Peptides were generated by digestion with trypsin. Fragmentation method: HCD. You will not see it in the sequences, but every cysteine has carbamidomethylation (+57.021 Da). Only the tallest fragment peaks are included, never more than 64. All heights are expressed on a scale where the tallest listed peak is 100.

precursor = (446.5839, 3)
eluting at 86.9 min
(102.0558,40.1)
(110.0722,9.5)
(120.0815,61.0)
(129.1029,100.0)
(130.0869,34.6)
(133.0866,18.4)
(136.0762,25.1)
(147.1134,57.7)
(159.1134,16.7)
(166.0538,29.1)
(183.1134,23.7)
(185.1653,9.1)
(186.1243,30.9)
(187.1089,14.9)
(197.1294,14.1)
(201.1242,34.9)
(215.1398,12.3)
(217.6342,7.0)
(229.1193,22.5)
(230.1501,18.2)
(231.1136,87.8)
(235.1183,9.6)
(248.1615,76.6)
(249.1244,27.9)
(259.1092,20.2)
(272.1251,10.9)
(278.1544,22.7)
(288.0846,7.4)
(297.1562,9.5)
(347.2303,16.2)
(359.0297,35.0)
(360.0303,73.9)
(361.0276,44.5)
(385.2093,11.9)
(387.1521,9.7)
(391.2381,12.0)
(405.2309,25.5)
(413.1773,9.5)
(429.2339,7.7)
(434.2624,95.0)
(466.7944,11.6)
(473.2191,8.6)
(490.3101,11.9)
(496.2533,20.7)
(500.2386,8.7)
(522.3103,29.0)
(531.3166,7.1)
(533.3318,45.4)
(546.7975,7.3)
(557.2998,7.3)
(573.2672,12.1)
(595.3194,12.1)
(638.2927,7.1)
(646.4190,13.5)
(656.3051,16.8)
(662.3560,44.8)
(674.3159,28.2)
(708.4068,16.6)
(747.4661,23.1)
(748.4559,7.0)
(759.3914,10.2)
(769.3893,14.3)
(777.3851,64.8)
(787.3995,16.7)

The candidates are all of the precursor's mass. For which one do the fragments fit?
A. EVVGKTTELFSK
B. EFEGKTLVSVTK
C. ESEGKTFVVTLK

Final answer: B, EFEGKTLVSVTK. Matched b and y fragment ions: 3 for A, 10 for B and 1 for C.

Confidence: very high, 99%
Interpreted peaks:
m/z 147.1134: y(1)
m/z 248.1615: y(2)
m/z 347.2303: y(3)
m/z 434.2624: y(4)
m/z 217.6342: y(4)(2+)
m/z 533.3318: y(5)
m/z 646.4190: y(6)
m/z 747.4661: y(7)
m/z 466.7944: y(9)(2+)
m/z 531.3166: y(10)(2+)
m/z 129.1029: y(1)-H2O
m/z 130.0869: y(1)-NH3
m/z 230.1501: y(2)-H2O
m/z 522.3103: y(10)-H2O(2+)
m/z 259.1092: b(2)-H2O
m/z 573.2672: b(5)-H2O
m/z 674.3159: b(6)-H2O
m/z 787.3995: b(7)-H2O
m/z 102.0558: a(1)
m/z 249.1244: a(2)
m/z 159.1134: int. VS-CO
m/z 183.1134: int. VT-H2O
m/z 186.1243: int. GK
m/z 187.1089: int. VS
m/z 197.1294: int. TL-H2O
m/z 201.1242: int. VT
m/z 215.1398: int. TL
m/z 120.0815: imm(F)